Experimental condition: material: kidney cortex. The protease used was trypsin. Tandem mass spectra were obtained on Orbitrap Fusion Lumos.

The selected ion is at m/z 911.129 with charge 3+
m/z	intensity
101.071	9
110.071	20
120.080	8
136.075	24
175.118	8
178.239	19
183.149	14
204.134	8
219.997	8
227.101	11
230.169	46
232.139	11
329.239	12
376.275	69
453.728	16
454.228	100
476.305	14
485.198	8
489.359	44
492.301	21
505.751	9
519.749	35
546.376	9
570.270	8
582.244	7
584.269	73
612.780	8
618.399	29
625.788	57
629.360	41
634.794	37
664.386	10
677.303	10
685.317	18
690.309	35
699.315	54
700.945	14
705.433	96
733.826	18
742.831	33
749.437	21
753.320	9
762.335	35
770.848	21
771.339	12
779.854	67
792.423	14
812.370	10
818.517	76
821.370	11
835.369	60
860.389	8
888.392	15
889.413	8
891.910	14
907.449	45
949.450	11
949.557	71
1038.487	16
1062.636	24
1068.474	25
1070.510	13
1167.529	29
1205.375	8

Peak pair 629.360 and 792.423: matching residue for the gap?
Peak-to-peak difference 163.063; matches tyrosine (Y), residue mass 163.063.

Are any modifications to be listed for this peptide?
Yes, the peptide carries a TMT 6/10/11-plex tag on the N-terminus and a TMT 6/10/11-plex tag on K19.

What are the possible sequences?
[+229.1629]-VYHYDMETESGQLMLSELK[+229.1629] (99%)

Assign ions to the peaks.
imm(Q): 101.07
imm(H): 110.07
imm(Y): 136.08
tag ion: 230.17
b1+: 329.24
y1+: 376.28
b5++: 454.23
y2+: 489.36
b2+: 492.30
b6++: 519.75
b7++: 584.27
y3+: 618.40
b8-H2O++: 625.79
b3+: 629.36
b8++: 634.79
b9-H2O++: 690.31
b9++: 699.32
y4+: 705.43
b10-H2O++: 733.83
b10++: 742.83
b11-H2O++: 762.34
b11++: 771.34
b4+: 792.42
y5+: 818.52
b12++: 835.37
b13++: 891.91
b5+: 907.45
y6+: 949.56
b6+: 1038.49
y7+: 1062.64
b7+: 1167.53

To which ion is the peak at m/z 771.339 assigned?
The ion observed at m/z 771.339 is b11++. It represents the first 11 residues (VYHYDMETESG), charge 2+.